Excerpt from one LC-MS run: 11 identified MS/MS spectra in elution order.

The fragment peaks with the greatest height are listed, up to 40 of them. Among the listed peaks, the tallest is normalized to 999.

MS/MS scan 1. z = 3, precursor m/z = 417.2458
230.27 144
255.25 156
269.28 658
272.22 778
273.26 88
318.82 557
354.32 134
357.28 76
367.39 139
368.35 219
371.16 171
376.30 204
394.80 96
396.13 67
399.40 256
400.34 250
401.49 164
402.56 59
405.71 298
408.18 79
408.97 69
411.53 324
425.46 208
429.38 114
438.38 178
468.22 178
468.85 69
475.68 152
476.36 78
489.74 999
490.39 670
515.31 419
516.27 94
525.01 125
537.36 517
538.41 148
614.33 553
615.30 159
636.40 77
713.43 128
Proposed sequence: (+229.16)-AVHVVNEPR [0.99]
Assigned peaks: y2 272.22, y4 515.31, y5 614.33, y6 713.43, y6^2 357.28, b3 537.36, b3^2 269.28, b4 636.40, b4^2 318.82, b5^2 368.35, b6^2 425.46, b7^2 489.74, precursor-18^3 411.53, y4 M+1 516.27, y5 M+1 615.30

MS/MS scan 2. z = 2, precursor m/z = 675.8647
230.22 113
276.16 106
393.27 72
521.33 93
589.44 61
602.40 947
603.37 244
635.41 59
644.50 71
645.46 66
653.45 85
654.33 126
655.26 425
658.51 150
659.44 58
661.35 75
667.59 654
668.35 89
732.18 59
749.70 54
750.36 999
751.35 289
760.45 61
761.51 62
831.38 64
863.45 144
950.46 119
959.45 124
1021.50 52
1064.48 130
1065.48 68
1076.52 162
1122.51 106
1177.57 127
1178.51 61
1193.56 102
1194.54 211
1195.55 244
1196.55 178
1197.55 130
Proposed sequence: (+229.16)-TAATSVWETR [0.90]
Assigned peaks: y2 276.16, b5 661.35

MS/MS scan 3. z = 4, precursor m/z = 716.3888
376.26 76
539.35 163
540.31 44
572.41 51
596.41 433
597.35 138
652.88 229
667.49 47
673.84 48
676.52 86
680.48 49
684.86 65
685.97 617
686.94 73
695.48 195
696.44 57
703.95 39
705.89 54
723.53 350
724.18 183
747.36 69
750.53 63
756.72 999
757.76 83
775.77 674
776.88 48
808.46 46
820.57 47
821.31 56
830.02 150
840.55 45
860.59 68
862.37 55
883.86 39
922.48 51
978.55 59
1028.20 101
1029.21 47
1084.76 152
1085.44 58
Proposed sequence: (+229.16)-IHEADINADK(+229.16)DC(+57.02)DVLVGYK(+229.16) [0.90]
Assigned peaks: y1 376.26, y2 539.35, y3 596.41, y4 695.48, y5 808.46, b4 680.48, b13^3 652.88, b14^2 1028.20, b14^3 685.97, b15^2 1084.76, b15^3 723.53, b16^3 756.72, b17^3 775.77, b18^3 830.02, y2 M+1 540.31, y3 M+1 597.35, y4 M+1 696.44

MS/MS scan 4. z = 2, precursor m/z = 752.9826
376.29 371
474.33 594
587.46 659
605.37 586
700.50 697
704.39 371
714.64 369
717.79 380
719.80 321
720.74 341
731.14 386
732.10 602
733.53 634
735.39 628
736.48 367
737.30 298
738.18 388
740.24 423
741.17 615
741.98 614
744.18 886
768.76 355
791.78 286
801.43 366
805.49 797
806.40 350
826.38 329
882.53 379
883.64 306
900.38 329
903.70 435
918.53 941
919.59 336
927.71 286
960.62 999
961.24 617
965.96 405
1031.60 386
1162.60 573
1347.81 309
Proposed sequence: (+229.16)-LMILTVTQK(+229.16) [0.99]
Assigned peaks: y1 376.29, y3 605.37, y4 704.39, y5 805.49, y6 918.53, y7 1031.60, y8 1162.60, b2 474.33, b3 587.46, b4 700.50, b5 801.43, b6-18 882.53, precursor-18^2 744.18, y5 M+1 806.40, y6 M+1 919.59

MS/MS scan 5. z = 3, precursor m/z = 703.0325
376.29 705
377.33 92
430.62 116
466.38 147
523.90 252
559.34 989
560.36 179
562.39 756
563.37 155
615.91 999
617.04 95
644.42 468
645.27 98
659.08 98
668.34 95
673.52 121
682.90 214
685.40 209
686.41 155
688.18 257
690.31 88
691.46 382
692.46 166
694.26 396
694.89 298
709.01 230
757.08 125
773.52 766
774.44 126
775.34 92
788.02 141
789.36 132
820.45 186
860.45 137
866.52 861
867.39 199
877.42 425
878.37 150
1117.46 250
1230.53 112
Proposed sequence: (+42.01)-AMESTATAAVAAELVSADK(+229.16) [0.90]
Assigned peaks: y1 376.29, y3 562.39, b11^2 523.90, b12 1117.46, b12^2 559.34, b18^2 866.52, y14^2 or b16^2 773.52, y1 M+1 377.33, y3 M+1 563.37

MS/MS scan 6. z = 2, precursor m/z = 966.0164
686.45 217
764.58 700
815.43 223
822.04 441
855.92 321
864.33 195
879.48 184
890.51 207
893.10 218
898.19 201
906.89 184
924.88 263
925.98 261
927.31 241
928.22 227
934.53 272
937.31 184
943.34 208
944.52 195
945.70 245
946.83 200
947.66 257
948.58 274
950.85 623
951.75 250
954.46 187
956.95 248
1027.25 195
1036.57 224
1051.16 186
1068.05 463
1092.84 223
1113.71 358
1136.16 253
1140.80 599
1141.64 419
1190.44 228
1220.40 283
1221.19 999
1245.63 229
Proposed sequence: (+42.01)-MDDK(+229.16)ELIEYFK(+229.16) [0.99]
Assigned peaks: y3 686.45, y4 815.43, y8^2 764.58, y9^2 822.04, y10^2 879.48, b5 890.51, b8 1245.63, precursor-18^2 956.95

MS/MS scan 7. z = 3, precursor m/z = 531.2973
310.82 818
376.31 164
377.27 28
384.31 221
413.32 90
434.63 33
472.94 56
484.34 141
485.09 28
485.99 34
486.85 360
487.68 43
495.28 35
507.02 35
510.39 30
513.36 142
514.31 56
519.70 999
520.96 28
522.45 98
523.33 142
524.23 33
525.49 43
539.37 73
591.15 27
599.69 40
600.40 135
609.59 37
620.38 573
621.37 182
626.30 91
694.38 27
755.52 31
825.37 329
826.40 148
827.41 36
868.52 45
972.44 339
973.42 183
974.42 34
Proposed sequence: (+229.16)-YFPGMFPFK(+229.16) [0.99]
Assigned peaks: y1 376.31, y2 523.33, y3 620.38, y3^2 310.82, y4^2 384.31, y8^2 600.40, b4 694.38, b5 825.37, b5^2 413.32, b6 972.44, b6^2 486.85, y1 M+1 377.27, y2 M+1 524.23, y3 M+1 621.37, b5 M+1 826.40, b6 M+1 973.42

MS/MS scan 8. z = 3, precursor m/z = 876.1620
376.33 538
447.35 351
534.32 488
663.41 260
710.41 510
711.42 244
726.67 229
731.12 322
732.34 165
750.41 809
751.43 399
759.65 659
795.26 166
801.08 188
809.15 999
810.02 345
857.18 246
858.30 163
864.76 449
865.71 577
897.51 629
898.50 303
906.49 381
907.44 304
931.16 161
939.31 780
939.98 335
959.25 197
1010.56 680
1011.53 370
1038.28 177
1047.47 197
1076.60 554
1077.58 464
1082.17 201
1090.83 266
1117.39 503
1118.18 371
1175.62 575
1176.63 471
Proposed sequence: (+229.16)-IFGYPVGIVGNNGVLFSESAK(+229.16) [0.99]
Assigned peaks: y1 376.33, y2 447.35, y3 534.32, y4 663.41, y5 750.41, y6 897.51, y7 1010.56, y12^2 726.67, y17^2 959.25, b4 710.41, b6 906.49, b8 1076.60, b9 1175.62, b12^2 731.12, b13^2 759.65, b14^2 809.15, b15^2 865.71, b16^2 939.31, b18^2 1047.47, b19^2 1090.83, b18-18^2 1038.28, b4 M+1 711.42, y5 M+1 751.43, y6 M+1 898.50, y7 M+1 1011.53, b8 M+1 1077.58, b9 M+1 1176.63

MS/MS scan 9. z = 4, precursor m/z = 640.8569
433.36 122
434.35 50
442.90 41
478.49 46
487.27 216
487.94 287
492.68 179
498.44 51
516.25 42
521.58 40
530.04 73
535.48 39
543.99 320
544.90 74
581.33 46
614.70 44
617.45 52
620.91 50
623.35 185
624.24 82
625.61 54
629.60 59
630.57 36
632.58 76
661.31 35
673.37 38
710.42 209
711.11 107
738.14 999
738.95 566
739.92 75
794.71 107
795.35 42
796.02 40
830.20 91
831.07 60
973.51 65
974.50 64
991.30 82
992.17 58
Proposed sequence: (+229.16)-ISGWTQALPDM(+15.99)VVSHLFGK(+229.16) [0.95]
Assigned peaks: y2 433.36, y11^2 738.14, y11^3 492.68, y12^2 794.71, y13^2 830.20, y17^3 711.11, b3 487.27, b4 673.37, b7 973.51, b8^2 543.99, b16^2 991.30, y2 M+1 434.35

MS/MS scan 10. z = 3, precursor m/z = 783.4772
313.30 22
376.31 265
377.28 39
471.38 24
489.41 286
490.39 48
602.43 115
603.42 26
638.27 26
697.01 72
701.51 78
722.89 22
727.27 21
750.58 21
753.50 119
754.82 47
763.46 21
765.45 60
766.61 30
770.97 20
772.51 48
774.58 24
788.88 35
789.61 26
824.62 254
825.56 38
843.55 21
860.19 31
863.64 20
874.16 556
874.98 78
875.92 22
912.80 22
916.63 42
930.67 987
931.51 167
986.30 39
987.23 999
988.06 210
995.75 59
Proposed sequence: (+229.16)-AHVEAPIAGSMVLAAVLLK(+229.16) [0.90]
Assigned peaks: y1 376.31, y2 489.41, y3 602.43, y5 772.51, y6 843.55, b12^2 697.01, b13^2 753.50, b14^2 788.88, b15^2 824.62, b16^2 874.16, b17^2 930.67, b18^2 987.23, y2-18 471.38, y1 M+1 377.28, y2 M+1 490.39, y3 M+1 603.42

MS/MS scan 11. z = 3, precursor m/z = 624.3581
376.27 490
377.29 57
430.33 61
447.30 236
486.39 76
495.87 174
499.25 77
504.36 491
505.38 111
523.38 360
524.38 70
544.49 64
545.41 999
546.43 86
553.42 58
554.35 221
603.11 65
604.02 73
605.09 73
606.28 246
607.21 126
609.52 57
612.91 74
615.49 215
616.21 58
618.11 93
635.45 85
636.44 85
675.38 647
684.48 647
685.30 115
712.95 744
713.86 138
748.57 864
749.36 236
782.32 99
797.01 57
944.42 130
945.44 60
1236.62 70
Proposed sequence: (+229.16)-SISSALAMVFMGAK(+229.16) [0.99]
Assigned peaks: y1 376.27, y2 447.30, y3 504.36, y4 635.45, y5 782.32, b5 675.38, b8^2 495.87, b9^2 545.41, b10 1236.62, b11^2 684.48, b12^2 712.95, b13^2 748.57, y3-18 486.39, b3-18 499.25, y1 M+1 377.29, y3 M+1 505.38

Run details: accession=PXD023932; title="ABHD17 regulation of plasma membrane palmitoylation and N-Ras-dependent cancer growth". The sample under study is from Homo sapiens. Peptides were produced with trypsin as the protease. Fragmented by CID. Fragment m/z values are accurate only to about 0.5.